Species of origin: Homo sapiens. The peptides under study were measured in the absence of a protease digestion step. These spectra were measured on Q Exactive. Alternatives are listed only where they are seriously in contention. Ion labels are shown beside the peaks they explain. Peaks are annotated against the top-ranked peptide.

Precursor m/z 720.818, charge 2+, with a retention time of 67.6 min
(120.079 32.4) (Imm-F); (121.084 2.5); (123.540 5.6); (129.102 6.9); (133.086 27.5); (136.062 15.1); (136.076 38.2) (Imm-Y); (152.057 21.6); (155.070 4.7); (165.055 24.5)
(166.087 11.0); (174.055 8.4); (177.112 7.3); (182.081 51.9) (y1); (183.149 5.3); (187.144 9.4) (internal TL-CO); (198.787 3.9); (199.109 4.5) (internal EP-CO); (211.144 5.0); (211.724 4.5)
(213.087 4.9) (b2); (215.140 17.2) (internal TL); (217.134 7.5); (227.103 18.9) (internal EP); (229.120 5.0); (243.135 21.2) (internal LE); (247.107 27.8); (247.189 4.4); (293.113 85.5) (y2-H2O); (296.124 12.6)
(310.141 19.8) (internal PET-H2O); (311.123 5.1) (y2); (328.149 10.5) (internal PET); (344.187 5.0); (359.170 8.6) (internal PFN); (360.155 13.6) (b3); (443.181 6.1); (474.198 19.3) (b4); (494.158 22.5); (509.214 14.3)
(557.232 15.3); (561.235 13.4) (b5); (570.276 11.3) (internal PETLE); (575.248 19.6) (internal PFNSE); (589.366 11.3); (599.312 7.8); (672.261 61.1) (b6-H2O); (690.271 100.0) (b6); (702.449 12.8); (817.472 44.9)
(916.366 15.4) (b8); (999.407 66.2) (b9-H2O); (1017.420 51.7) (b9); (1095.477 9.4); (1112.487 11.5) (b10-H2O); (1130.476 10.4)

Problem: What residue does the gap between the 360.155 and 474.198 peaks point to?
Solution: The two peaks differ by 114.043; this matches asparagine (N), residue mass 114.043.

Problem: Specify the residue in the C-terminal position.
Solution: Tyrosine, symbol Y.

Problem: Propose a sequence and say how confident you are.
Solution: DPFNSEPETLEY (firm)

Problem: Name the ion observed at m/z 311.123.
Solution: Peak at m/z 311.123, assigned y2: the last 2 residues (EY), charge 1+.

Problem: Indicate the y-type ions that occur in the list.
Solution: y1 and y2.